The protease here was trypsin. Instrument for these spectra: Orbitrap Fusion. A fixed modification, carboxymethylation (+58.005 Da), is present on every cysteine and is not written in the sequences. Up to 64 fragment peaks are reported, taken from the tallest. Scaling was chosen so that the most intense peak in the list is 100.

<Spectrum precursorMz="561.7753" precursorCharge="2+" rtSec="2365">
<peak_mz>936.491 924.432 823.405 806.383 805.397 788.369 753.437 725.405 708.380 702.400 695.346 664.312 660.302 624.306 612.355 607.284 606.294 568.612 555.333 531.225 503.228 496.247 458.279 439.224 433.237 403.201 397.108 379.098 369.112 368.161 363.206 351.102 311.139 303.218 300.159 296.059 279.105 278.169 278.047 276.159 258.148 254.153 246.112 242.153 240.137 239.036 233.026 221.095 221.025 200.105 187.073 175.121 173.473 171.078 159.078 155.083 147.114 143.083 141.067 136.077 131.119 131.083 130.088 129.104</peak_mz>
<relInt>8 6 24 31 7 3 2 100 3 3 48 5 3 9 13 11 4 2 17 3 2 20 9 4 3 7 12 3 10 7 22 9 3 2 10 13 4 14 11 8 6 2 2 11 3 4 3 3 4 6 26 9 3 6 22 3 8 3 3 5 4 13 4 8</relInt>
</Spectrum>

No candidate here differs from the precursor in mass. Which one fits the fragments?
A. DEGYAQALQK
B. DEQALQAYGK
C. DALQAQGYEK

Select C (DALQAQGYEK).

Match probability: 99%
Interpreted peaks:
ion	m/z
y6	695.35
y7-NH3	806.38
b2	187.07
y7	823.41
a2	159.08
y4	496.25
y5-NH3	607.28
b3	300.16
y5	624.31
y1-H2O	129.10
y8	936.49
y2	276.16
y1	147.11
y7-H2O	805.40
y7-H2O^2+	403.20
y2-H2O	258.15
immonium Y	136.08
y1-NH3	130.09
y3	439.22
y5-H2O	606.29